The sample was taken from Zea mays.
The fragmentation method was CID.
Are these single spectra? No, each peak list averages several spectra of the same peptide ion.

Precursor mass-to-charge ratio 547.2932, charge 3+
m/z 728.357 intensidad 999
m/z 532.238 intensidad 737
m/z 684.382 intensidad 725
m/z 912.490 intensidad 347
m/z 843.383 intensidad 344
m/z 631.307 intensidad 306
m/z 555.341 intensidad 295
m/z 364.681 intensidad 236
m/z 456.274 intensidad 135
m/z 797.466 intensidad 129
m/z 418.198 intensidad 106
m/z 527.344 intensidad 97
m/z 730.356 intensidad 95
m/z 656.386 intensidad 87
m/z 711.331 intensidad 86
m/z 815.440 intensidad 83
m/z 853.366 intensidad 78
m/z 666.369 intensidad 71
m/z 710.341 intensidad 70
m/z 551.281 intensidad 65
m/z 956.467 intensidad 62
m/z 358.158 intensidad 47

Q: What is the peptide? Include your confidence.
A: KDLVVEIDPVNNER [99%]

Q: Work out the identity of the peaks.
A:
358.158  internal EID
364.681  y6^2
418.198  y3
456.274  b4
527.344  a5
532.238  y4
555.341  b5
631.307  y5
656.386  a6
666.369  b6-18
684.382  b6
710.341  y6-18
711.331  y6-17
728.357  y6
797.466  b7
843.383  y7
912.490  b8
956.467  y8